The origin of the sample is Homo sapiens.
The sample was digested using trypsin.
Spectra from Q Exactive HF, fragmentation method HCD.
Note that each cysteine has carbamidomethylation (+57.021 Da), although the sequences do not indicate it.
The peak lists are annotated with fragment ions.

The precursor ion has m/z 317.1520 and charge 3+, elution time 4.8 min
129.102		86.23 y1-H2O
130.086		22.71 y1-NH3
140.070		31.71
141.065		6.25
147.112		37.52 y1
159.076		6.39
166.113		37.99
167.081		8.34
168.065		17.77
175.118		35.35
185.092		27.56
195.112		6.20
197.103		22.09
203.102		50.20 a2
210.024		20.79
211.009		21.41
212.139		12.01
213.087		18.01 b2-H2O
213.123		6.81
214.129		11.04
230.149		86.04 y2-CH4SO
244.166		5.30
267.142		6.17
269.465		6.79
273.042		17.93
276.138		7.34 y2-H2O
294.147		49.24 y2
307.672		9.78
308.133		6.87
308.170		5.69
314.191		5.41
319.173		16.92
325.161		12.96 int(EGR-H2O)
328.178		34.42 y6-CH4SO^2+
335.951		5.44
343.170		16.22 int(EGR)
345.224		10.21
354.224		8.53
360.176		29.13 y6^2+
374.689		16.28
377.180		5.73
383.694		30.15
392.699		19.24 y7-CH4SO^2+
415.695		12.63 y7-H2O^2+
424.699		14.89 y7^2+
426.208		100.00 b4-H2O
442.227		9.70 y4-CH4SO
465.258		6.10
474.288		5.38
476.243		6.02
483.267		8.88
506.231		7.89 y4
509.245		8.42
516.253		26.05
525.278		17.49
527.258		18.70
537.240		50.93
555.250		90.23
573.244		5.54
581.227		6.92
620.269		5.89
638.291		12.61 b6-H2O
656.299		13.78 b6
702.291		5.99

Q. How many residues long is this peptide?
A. Peptide length = 8 residues.

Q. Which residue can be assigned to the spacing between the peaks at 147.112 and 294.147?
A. Peak-to-peak difference 147.035; matches methionine (M) with oxidation, residue mass 147.035.

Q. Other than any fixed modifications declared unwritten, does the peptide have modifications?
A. Yep: oxidation on M7.

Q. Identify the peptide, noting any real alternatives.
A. TEGRPDM(ox)K
Chance of being right: 99%
Alternative assignments: -

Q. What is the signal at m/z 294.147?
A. The peak at m/z 294.147 is y2: the last 2 residues (MK), charge 1+.

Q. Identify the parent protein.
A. Apolipoprotein M (APOM, O95445), residues 113 to 120.

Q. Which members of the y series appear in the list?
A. y1, y2, y4, y6 and y7.